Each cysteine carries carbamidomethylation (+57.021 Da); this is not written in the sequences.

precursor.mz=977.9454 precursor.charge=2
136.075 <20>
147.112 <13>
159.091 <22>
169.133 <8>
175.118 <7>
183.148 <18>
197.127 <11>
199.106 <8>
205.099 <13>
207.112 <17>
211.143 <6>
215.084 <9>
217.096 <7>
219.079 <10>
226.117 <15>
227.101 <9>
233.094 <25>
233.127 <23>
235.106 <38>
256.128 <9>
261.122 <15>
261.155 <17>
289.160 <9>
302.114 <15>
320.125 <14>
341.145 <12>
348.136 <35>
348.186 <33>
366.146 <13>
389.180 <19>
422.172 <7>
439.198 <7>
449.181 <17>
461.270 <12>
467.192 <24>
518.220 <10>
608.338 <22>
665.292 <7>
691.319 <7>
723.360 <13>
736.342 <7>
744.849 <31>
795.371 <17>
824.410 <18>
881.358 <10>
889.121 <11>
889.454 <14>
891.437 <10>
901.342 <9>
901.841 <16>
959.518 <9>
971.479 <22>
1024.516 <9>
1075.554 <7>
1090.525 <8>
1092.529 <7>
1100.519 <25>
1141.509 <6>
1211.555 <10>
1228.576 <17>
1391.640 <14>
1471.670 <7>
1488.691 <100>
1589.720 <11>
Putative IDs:
1. FSMTPYQEFTDFLSNK, probability 99%
PTMs: none
Calculated mass: 1953.8819 Da
Matched intensity: 73%
Bond coverage: 14 of 15
Precursor neutral mass: 1953.876 Da
Fragment ions:
m/z 136.075: Imm-Y
m/z 147.112: y1
m/z 199.106: internal TP
m/z 205.099: internal MT-CO
m/z 207.112: a2
m/z 215.084: internal MT-H2O
m/z 217.096: b2-H2O
m/z 219.079: internal SM
m/z 233.094: internal MT
m/z 233.127: internal PY-CO
m/z 235.106: b2
m/z 261.122: internal PY
m/z 261.155: y2
m/z 302.114: internal SMT-H2O
m/z 320.125: internal SMT
m/z 348.136: b3-H2O
m/z 348.186: y3
m/z 366.146: b3
m/z 389.180: internal PYQ
m/z 439.198: a4
m/z 449.181: b4-H2O
m/z 461.270: y4
m/z 467.192: b4
m/z 518.220: internal PYQE
m/z 608.338: y5
m/z 665.292: internal PYQEF
m/z 723.360: y6
m/z 736.342: y12-NH3++
m/z 744.849: y12++
m/z 795.371: y13++
m/z 824.410: y7
m/z 971.479: y8
m/z 1100.519: y9
m/z 1211.555: y10-NH3
m/z 1228.576: y10
m/z 1391.640: y11
m/z 1471.670: y12-NH3
m/z 1488.691: y12

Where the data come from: Taxon: Trichoplax sp. H2. Protein cleavage by trypsin. Setup: Q Exactive, HCD.